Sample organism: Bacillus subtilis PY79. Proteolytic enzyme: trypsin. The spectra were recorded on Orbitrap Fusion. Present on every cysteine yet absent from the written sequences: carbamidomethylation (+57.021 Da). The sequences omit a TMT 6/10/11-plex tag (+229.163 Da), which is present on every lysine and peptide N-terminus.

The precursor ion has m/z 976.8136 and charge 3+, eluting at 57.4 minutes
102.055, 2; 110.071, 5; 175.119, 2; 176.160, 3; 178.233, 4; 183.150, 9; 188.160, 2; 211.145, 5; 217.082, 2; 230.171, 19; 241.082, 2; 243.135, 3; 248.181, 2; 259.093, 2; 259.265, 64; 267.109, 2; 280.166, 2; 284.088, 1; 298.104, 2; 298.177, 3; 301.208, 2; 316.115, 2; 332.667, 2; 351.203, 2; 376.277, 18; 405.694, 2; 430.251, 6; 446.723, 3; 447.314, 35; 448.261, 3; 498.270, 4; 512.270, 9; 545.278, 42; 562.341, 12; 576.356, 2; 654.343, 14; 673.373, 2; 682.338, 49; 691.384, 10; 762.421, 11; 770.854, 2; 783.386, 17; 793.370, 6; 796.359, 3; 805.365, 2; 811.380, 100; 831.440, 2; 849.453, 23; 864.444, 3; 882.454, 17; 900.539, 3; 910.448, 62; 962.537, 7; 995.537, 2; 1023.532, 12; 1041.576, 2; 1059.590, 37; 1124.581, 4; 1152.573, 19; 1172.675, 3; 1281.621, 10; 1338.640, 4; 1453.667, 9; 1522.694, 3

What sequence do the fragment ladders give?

The 3+ precursor ion, m/z 976.8136, has neutral mass 2927.419 Da.

y series, C-terminal end first, starting from the mass of water plus a proton (19.018):
y1 376.277: +357.259 = K(+229.16)
y2 447.314: +71.037 = A
y3 562.341: +115.027 = D
y4 691.384: +129.043 = E
y5 762.421: +71.037 = A
y6 849.453: +87.032 = S
y7 962.537: +113.084 = L/I
y8 1059.590: +97.053 = P
y9 1172.675: +113.085 = L/I
End of the y ladder to MH+: 1755.75 = a gap, left open

b series | from N-terminus | start H+ (1.007):
b1 301.208: +300.201 = A with the terminal +229.16
b2 430.251: +129.043 = E
b3 545.278: +115.027 = a gap consistent with D
b4 682.338: +137.060 = H
b5 811.380: +129.042 = E
b6 910.448: +99.068 = V
b7 1023.532: +113.084 = L/I
b8 1152.573: +129.041 = E
b9 1281.621: +129.048 = E
b10 1338.640: +57.019 = G
b11 1453.667: +115.027 = a gap consistent with D

From b 1453.667, y 1172.675 and the neutral mass: 303.09 = a gap, left open

Partial sequence: AE<gap 115.027>HEVLEEG<gap 115.027><gap 303.09>LPLSAEDAK. L is written for L/I.

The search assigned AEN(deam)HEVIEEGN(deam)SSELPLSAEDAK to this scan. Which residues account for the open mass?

N(deam) weighs 115.027, for the gap of 115.027.
N(deam) weighs 115.027, for the gap of 115.027.
SSE weighs 303.107, for the gap of 303.09.
Peptide mass: 2927.429 Da (calculated).

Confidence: high, 99%
Ions assigned: b5 (811.380), b6 (910.448), b4 (682.338), b3 (545.278), y8 (1059.590), y2 (447.314), y6 (849.453), b8 (1152.573), intact tag (230.171), y1 (376.277), a6 (882.454), a5 (783.386), a4 (654.343), y3 (562.341), b7 (1023.532), y5 (762.421), b9 (1281.621), y4 (691.384), internal-LP-CO (183.150), b11 (1453.667), b7^2+ (512.270), y7 (962.537), b2 (430.251), b5-H2O (793.370), immonium H (110.071), internal-LP (211.145), a8 (1124.581), b10 (1338.640), b12-H2O (1522.694), internal-PLS (298.177), b6-H2O^2+ (446.723), y9 (1172.675), internal-IE (243.135), y8-H2O (1041.576), internal-SE (217.082), immonium E (102.055), internal-PLS-H2O (280.166), internal-EE-H2O (241.082), internal-EE (259.093), a7 (995.537), b1 (301.208), b4-H2O^2+ (332.667), y4-H2O (673.373), y6-H2O (831.440), b12^2+ (770.854), internal-EEG-H2O (298.104), b13-H2O^2+ (805.365), internal-HE (267.109), internal-EEG (316.115)